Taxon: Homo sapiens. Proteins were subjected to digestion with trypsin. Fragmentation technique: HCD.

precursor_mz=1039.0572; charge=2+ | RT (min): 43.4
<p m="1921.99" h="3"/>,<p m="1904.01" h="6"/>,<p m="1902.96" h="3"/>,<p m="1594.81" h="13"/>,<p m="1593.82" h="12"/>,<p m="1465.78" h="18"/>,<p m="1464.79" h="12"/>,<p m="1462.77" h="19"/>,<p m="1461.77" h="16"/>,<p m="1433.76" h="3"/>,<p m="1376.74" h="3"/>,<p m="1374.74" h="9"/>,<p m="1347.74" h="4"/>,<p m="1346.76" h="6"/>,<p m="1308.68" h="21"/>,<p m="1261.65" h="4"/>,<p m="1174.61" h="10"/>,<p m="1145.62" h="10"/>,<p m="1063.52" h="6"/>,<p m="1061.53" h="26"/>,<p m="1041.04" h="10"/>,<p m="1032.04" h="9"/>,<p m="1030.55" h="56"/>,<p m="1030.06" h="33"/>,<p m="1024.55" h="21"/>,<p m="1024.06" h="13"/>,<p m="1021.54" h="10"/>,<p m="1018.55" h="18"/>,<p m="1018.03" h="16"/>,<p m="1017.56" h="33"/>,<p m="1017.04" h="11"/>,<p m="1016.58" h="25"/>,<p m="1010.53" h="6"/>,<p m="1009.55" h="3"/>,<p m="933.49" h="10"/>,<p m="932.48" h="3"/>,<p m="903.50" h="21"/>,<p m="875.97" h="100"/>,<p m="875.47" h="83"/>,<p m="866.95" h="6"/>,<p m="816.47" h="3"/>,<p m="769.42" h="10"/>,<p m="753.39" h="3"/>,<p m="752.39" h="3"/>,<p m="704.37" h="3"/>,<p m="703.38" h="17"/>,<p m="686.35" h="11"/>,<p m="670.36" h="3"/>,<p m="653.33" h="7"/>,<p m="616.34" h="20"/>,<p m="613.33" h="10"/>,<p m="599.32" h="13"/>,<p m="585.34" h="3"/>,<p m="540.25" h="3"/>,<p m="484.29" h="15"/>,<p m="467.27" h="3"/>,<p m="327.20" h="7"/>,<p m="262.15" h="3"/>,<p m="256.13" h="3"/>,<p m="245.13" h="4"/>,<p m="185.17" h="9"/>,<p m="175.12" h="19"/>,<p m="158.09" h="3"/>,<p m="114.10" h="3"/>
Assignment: VIDREGVYEISLSPTGVSR
Certainty: secure
Molecular formula: C90H149N25O31
Monoisotopic mass: 2076.0851 Da
Explained intensity: 76%
Bond coverage: 13 of 18
From protein: Alpha-ketoglutarate-dependent dioxygenase alkB homolog 3 (ALKBH3, Q96Q83)
Observed mass: 2076.100 Da
Order not shown by the fragments: V1-D3, P14-V17
Explained peaks: y1 at 175.12, y2 at 262.15, y6 at 616.34, y7 at 703.38, y8 at 816.47, y9 at 903.50, y10 at 1016.58, y11 at 1145.62, y12 at 1308.68, y13++ at 704.37, y14 at 1464.79, y15 at 1593.82, y16++ at 875.47, b4 at 484.29, b5 at 613.33, b6 at 670.36, b7 at 769.42, b8 at 932.48, b9 at 1061.53, b10 at 1174.61, b11 at 1261.65, b12 at 1374.74, b13 at 1461.77, b18 at 1902.96, y1-NH3 at 158.09, y2-NH3 at 245.13, y6-NH3 at 599.32, y7-NH3 at 686.35, y16-NH3++ at 866.95, b4-NH3 at 467.27, b6-NH3 at 653.33, b7-NH3 at 752.39, a2 at 185.17, a5 at 585.34, prec-H2O++ at 1030.06, prec-NH3++ at 1030.55, int. PTG at 256.13, y16++ iso1 at 875.97, b13 iso1 at 1462.77, y14 iso1 at 1465.78, y15 iso1 at 1594.81